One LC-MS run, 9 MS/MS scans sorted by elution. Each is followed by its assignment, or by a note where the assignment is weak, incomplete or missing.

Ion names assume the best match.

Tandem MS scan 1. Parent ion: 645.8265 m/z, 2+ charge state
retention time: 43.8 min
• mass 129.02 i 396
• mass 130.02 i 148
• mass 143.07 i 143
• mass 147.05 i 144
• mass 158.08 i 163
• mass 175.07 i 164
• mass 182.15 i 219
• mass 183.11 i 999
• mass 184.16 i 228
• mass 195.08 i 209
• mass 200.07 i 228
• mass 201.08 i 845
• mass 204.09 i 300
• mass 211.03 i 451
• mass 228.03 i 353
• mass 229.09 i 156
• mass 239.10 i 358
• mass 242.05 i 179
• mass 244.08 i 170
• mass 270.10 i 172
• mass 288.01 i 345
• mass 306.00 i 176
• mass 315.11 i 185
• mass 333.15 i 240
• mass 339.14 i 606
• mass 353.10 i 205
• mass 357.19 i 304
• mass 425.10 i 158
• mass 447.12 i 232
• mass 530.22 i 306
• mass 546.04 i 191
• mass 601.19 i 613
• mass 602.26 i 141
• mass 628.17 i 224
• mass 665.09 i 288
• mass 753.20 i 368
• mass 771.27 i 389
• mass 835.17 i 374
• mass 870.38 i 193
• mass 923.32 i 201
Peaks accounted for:
147.05,y1
204.09,y2
333.15,y3
447.12,y4
665.09,y6
835.17,y8
357.19,b3
129.02,y1-H2O
315.11,y3-H2O
211.03,b2-H2O
339.14,b3-H2O
201.08,a2
Best match: EVQVGIAM[+15.9949]NEGK - 99%
Explained intensity: 37%
Bond coverage: 7 of 11
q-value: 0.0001
Protein: Elongation factor Ts (tsf, Q9KPV3)

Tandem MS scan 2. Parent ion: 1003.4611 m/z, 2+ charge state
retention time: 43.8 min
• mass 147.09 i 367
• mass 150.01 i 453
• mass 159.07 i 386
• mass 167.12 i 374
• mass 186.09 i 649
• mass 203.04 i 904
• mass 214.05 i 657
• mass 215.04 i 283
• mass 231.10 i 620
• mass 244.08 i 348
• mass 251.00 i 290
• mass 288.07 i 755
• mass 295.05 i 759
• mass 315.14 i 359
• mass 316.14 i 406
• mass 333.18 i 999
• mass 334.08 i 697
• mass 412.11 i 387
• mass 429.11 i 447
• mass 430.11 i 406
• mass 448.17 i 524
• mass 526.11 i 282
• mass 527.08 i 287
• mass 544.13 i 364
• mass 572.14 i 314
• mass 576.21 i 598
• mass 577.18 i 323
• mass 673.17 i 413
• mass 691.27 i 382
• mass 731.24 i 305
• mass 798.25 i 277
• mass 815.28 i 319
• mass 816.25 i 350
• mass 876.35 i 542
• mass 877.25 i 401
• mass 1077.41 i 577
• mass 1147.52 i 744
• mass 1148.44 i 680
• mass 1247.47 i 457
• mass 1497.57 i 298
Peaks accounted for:
147.09,y1
333.18,y2
448.17,y3
576.21,y4
691.27,y5
876.35,y7
1147.52,y10
295.05,b2
315.14,y2-H2O
159.07,imm. W
1148.44,y10 M+1
Best match: M[+15.9949]M[+15.9949]GGTSYVAAEGKDKDWK - 90%
Explained intensity: 33%
Bond coverage: 8 of 17
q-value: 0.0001
Protein: Flagellin D (flaD, P0C6C6)

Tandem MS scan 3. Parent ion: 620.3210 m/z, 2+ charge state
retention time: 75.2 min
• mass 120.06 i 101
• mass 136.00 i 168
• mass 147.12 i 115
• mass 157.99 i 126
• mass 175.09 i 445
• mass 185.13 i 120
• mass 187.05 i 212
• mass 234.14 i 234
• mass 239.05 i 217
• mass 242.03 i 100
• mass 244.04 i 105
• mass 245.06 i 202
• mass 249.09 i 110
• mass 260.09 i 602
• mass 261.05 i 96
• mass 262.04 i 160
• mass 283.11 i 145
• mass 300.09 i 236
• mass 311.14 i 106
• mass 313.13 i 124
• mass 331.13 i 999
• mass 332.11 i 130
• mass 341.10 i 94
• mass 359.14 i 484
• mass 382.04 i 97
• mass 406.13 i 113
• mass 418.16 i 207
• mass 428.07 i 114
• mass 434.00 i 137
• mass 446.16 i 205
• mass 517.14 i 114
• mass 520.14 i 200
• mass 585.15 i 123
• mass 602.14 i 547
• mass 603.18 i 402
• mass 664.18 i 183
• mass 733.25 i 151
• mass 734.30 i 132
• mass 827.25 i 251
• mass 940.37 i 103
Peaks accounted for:
147.12,y1
234.14,y2
331.13,y3
446.16,y4
517.14,y5
664.18,y6
827.25,y7
940.37,y8
187.05,b2
300.09,b3
313.13,y3-H2O
120.06,imm. F
136.00,imm. Y
Best match: ADIIYFADPSK - 99%
Explained intensity: 36%
Bond coverage: 9 of 10
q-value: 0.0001
Protein: Uncharacterized protein ORF86 (ORF86, F1D1A8)

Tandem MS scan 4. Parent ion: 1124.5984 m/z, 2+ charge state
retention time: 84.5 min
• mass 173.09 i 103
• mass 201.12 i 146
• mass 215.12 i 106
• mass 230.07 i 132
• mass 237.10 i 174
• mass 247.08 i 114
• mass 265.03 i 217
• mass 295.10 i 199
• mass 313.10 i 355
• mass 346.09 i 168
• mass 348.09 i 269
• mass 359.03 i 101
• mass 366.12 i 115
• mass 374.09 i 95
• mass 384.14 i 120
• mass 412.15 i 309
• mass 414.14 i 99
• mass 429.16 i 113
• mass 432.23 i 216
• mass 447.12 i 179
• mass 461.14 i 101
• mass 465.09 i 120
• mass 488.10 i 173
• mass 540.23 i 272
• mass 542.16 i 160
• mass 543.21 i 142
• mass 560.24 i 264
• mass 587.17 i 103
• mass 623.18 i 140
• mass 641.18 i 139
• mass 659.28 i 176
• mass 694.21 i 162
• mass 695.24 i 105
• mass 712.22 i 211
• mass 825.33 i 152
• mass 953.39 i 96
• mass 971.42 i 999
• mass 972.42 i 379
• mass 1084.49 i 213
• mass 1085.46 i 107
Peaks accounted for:
432.23,y4
659.28,y6
971.42,y9
1084.49,y10
201.12,b2
465.09,b4
313.10,y3-H2O
414.14,y4-H2O
953.39,y9-H2O
346.09,b3-H2O
447.12,b4-H2O
173.09,a2
560.24,y5 or b5-H2O
972.42,y9 M+1
1085.46,y10 M+1
Best match: VTYTLNDEEVIPSQVQTAIK - 90%
Explained intensity: 48%
Bond coverage: 6 of 19
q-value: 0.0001
Protein: Putative baseplate component (ORF73, F1D195)

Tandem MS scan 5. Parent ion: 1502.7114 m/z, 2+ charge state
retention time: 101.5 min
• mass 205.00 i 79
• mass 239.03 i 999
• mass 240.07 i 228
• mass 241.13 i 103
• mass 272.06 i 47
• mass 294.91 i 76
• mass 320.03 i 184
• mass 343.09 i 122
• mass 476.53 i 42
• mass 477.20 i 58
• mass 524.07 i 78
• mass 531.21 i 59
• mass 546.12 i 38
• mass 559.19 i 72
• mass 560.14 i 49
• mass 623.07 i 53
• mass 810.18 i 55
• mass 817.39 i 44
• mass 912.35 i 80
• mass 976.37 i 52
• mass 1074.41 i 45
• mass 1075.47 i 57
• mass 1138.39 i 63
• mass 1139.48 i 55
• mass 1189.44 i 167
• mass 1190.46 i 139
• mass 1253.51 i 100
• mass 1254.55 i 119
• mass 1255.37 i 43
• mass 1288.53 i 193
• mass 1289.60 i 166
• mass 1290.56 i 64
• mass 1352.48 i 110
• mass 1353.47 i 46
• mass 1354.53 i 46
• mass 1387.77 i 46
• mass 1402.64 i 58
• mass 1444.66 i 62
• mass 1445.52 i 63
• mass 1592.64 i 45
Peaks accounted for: -
Best match: no peptide assigned

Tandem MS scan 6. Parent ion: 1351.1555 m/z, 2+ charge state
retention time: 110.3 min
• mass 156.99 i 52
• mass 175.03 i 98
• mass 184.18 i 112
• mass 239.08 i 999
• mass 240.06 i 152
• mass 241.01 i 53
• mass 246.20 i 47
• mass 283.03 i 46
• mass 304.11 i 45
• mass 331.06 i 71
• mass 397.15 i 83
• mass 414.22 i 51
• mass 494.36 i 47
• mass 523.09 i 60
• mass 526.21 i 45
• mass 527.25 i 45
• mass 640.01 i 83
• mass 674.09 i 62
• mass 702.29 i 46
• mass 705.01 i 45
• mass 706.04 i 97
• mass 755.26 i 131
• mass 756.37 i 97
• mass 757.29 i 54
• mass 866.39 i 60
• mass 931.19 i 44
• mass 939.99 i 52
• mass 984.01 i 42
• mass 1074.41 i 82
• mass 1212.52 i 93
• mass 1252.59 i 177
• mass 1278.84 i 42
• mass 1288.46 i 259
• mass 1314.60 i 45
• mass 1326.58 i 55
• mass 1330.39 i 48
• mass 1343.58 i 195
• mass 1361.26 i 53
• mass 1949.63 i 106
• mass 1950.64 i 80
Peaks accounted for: -
Best match: unassigned

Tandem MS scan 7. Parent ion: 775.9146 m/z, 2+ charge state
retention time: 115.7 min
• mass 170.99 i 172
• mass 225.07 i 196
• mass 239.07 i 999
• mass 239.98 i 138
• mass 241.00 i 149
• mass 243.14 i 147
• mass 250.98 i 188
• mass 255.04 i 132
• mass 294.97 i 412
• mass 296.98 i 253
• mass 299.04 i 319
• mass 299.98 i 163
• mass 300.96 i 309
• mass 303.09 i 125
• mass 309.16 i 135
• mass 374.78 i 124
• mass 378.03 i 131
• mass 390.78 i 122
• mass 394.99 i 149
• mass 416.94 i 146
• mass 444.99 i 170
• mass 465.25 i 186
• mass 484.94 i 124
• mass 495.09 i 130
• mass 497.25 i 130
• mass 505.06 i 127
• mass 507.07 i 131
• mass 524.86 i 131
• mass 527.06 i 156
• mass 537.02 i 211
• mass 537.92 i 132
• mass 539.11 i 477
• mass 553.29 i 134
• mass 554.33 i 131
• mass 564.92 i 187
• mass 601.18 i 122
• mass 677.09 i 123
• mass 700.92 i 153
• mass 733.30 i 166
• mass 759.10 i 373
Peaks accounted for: -
Best match: no peptide assigned

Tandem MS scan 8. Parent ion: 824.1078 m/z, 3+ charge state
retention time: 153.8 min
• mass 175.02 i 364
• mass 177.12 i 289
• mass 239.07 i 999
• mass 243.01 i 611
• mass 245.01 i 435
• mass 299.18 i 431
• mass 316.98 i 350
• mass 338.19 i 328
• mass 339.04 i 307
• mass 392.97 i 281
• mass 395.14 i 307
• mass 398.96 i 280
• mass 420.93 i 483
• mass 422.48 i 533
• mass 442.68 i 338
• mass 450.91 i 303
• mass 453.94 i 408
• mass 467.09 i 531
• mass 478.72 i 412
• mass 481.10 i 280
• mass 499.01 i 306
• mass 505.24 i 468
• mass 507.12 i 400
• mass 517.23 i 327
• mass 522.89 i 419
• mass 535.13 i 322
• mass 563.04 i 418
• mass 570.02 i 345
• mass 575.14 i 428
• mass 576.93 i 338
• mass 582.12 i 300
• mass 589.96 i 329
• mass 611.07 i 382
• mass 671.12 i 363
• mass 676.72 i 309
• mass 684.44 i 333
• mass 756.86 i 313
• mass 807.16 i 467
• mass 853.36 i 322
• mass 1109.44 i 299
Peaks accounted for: -
Best match: no peptide assigned

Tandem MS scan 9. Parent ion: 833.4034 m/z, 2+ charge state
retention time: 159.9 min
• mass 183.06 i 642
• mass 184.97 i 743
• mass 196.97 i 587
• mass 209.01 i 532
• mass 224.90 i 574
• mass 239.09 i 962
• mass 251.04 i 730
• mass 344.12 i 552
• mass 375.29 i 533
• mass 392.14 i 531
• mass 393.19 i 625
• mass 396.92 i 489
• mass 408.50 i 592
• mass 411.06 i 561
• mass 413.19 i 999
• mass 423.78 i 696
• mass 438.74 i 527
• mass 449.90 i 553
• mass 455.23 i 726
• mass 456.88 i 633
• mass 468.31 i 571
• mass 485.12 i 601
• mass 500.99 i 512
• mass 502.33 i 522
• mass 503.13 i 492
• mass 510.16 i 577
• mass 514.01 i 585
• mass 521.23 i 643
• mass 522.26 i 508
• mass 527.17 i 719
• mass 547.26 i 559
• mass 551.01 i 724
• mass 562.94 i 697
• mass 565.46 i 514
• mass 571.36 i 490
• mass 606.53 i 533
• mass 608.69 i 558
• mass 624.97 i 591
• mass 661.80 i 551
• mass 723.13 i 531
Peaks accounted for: -
Best match: unknown

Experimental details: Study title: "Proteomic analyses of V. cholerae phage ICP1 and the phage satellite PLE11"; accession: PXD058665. The study's record names Vibrio cholerae O1 biovar El Tor str. N16961 and Vibrio phage ICP1_2006_E. The sample: strain: ICP1_2006_Dha_E deltaCRISPR deltacas2-3; material: purified ICP1 virions; genotype: PLE-negative host; treatment: infection with ICP1_2006_Dha_E deltaCRISPR deltacas2-3 at MOI 2.5. Peptides were produced with trypsin as the protease. These are HCD spectra acquired on Orbitrap Fusion Lumos. MS2 resolution: low (0.5 m/z tolerance).